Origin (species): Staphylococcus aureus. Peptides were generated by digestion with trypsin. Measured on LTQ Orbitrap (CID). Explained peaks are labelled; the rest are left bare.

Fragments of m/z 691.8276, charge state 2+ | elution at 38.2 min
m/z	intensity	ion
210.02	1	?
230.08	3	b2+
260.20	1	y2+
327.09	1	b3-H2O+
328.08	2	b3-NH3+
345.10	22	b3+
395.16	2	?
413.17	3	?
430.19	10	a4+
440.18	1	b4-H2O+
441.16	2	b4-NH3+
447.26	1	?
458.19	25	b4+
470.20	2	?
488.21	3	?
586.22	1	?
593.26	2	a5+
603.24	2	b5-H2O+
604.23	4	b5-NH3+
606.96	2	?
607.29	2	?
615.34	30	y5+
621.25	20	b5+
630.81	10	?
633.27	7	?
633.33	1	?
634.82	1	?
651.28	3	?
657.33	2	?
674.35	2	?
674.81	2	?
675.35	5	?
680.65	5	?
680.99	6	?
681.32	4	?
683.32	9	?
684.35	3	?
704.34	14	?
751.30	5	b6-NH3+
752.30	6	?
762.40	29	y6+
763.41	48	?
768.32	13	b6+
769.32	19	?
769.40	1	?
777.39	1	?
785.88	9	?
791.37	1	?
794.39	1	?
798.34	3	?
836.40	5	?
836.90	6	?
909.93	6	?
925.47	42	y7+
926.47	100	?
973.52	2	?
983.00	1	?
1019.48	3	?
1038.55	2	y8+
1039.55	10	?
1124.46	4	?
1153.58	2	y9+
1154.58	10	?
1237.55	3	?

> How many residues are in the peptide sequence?
It contains 11 residues.

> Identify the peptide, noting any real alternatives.
DNDIYFPEELK, probability 99%

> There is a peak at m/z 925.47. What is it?
The ion at m/z 925.47 is y7+, corresponding to the last 7 residues (YFPEELK), charge 1+.

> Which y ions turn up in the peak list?
y2, y5, y6, y7, y8 and y9.

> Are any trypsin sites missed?
No, none.